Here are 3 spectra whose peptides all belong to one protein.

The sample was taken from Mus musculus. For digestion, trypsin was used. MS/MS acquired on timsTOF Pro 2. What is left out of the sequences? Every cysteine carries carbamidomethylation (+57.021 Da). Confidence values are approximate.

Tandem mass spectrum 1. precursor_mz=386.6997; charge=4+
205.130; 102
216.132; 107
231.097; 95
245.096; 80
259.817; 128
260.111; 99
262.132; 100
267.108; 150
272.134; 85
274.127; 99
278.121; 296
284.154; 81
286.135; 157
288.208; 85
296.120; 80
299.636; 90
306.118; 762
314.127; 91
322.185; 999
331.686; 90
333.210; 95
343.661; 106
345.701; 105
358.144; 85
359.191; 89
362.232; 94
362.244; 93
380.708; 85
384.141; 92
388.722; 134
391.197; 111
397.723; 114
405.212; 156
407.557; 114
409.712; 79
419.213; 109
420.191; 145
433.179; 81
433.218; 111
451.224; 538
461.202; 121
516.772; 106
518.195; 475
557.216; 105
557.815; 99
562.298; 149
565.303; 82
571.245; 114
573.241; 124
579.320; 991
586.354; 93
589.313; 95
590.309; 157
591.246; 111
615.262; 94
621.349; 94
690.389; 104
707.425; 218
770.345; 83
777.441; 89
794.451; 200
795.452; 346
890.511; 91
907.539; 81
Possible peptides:
1. EGHPDTLSKKEFR: 99%
Peak assignments: 216.132 [int SK] | 306.118 [b3-H2O] | 322.185 [y2] | 345.701 [y5-NH3 2+] | 388.722 [y6-H2O 2+] | 397.723 [y6 2+] | 405.212 [int KEF] | 407.557 [y10 3+] | 433.218 [y3-H2O] | 451.224 [y3] | 518.195 [b5-H2O] | 562.298 [y9 2+] | 579.320 [y4] | 690.389 [y5-NH3] | 707.425 [y5] | 794.451 [y6] | 890.511 [y7-NH3] | 907.539 [y7]

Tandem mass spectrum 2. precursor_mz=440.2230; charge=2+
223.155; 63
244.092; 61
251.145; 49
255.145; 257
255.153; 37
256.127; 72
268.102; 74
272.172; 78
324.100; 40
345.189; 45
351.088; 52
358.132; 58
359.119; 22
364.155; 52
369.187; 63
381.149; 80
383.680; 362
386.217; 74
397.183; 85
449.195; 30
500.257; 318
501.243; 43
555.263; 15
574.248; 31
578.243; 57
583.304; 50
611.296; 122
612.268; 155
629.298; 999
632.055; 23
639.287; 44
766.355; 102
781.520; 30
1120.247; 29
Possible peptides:
1. LHENNPR: 99%
Peak assignments: 223.155 [a2] | 244.092 [int EN] | 255.145 [y2-NH3] | 272.172 [y2] | 358.132 [int ENN] | 369.187 [y3-NH3] | 381.149 [int HEN] | 383.680 [y6 2+] | 386.217 [y3] | 500.257 [y4] | 611.296 [y5-H2O] | 612.268 [y5-NH3] | 629.298 [y5] | 766.355 [y6]

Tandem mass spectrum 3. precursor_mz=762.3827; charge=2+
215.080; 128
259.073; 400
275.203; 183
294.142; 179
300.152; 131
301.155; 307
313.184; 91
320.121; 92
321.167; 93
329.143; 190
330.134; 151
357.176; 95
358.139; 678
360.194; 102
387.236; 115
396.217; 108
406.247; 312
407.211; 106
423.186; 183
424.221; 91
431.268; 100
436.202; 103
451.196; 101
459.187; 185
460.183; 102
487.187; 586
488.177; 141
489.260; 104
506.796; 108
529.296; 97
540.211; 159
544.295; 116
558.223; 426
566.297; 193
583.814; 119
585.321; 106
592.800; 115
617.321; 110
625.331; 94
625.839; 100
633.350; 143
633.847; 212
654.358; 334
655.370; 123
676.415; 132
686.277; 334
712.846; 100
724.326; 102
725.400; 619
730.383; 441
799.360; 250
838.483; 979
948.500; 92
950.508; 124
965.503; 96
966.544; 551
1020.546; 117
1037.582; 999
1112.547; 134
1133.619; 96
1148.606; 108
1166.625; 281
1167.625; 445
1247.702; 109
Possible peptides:
1. [Gln->pyro-Glu]-QM[Oxidation]VEAQLATFMKK: 99%
Peak assignments: 259.073 [b2] | 275.203 [y2] | 294.142 [b3-CH4SO] | 313.184 [int AQL] | 329.143 [int EAQ] | 358.139 [b3] | 406.247 [y3] | 407.211 [int FMK] | 423.186 [b4-CH4SO] | 459.187 [a4] | 487.187 [b4] | 540.211 [b5-H2O] | 558.223 [b5] | 583.814 [y10 2+] | 633.350 [y11 2+] | 633.847 [y11 2+ M+1] | 654.358 [y5] | 686.277 [b6] | 725.400 [y6] | 730.383 [parent-CH4SO 2+] | 799.360 [b7] | 838.483 [y7] | 966.544 [y8] | 1020.546 [y9-NH3] | 1037.582 [y9] | 1148.606 [y10-H2O] | 1166.625 [y10] | 1247.702 [y11-H2O]

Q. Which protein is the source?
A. Protein S100-A9 (S100a9, P31725).

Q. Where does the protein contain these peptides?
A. EGHPDTLSKKEFR (27-39), QMVEAQLATFMKK (40-52), LHENNPR (95-101).

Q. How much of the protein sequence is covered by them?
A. The peptides cover 33 of the 113 residues, i.e. 29%.